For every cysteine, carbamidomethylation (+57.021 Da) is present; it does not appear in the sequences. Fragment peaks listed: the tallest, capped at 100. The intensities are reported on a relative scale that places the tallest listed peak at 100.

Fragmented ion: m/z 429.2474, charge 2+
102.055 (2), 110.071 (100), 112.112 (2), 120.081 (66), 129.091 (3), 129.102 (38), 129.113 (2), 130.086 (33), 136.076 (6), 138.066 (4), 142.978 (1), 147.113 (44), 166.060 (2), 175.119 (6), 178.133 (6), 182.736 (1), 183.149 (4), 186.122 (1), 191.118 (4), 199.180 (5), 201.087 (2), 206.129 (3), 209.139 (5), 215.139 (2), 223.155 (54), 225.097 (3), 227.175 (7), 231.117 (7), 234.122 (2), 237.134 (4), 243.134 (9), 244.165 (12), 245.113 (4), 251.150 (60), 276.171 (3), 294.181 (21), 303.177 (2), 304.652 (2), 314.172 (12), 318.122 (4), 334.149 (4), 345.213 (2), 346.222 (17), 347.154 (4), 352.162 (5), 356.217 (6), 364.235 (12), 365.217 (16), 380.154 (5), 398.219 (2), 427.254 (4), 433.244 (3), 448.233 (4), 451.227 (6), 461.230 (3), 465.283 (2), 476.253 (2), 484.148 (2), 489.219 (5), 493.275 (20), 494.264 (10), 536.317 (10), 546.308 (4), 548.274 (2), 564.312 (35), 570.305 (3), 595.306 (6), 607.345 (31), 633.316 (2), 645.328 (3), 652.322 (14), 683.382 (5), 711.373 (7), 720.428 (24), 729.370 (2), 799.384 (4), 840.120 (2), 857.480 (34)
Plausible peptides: {"HLLEAFK": 0.99}
Modifications: none
Chemical formula: C41H64N10O10
Monoisotopic mass: 856.4807 Da
Intensity explained: 74%
Backbone bonds with an ion: 6 of 6
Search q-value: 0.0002
Precursor neutral mass: 856.480 Da
Order taken from the database: none
What each peak is:
| m/z | ion |
|---|---|
| 147.113 | y1 |
| 294.181 | y2 |
| 365.217 | y3 |
| 494.264 | y4 |
| 607.345 | y5 |
| 720.428 | y6 |
| 251.150 | b2 |
| 364.235 | b3 |
| 493.275 | b4 |
| 564.312 | b5 |
| 129.102 | y1-H2O |
| 130.086 | y1-NH3 |
| 276.171 | y2-H2O |
| 476.253 | y4-H2O |
| 346.222 | b3-H2O |
| 223.155 | a2 |
| 465.283 | a4 |
| 536.317 | a5 |
| 199.180 | int(LL-CO) |
| 201.087 | int(EA) |
| 215.139 | int(LE-CO) |
| 227.175 | int(LL) |
| 243.134 | int(LE) |
| 314.172 | int(LEA) |
| 356.217 | int(LLE) |
| 427.254 | int(LLEA) |
| 102.055 | Imm-E |
| 110.071 | Imm-H |
| 120.081 | Imm-F |

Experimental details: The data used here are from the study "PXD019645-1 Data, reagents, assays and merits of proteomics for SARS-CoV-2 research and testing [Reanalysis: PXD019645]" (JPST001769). Enzymatic digestion was performed using trypsin. The experiment used Orbitrap Fusion Lumos as its mass spectrometer.